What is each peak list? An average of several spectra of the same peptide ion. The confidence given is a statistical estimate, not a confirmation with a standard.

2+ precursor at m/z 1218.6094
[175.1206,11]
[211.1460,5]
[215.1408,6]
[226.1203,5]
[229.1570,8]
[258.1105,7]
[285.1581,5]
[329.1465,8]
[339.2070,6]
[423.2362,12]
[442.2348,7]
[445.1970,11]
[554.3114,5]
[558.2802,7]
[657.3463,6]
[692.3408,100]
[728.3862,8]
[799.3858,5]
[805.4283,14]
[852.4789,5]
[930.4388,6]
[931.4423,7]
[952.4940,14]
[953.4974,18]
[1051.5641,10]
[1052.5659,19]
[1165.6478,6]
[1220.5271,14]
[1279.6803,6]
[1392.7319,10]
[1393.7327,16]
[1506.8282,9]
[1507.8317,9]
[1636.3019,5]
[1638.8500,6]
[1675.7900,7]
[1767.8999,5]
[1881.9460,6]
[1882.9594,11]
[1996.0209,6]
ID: ADAALLDEMINN(deam)IVFIPGDFTR
Posterior probability: 0.90
Other candidates: ADAALLDEMIN(deam)NIVFIPGDFTR (confidence 0.05)
PTMs: deamidation on N12; Chemical formula: C109H170N26O35S; Calculated monoisotopic mass: 2435.2043 Da; Backbone bonds with an ion: 14 of 21; Order not fixed by the main ion series: A1-A3, D7-E8, N12-I13, P17-D19, F20-T21
Ion assignments for the leading candidate: 175.1206 is y1, 211.1460 is int. IP, 258.1105 is b3, 329.1465 is b4, 423.2362 is y3, 442.2348 is b5, 692.3408 is y6, 799.3858 is b8, 805.4283 is y7, 930.4388 is b9, 952.4940 is y8, 1051.5641 is y9, 1279.6803 is y11, 1393.7327 is y12, 1506.8282 is y13, 1507.8317 is y13 isotope, 1881.9460 is y16, 1882.9594 is y16 isotope, 1996.0209 is b19-18

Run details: The biological material was derived from Escherichia coli. Fragment ions were generated by HCD.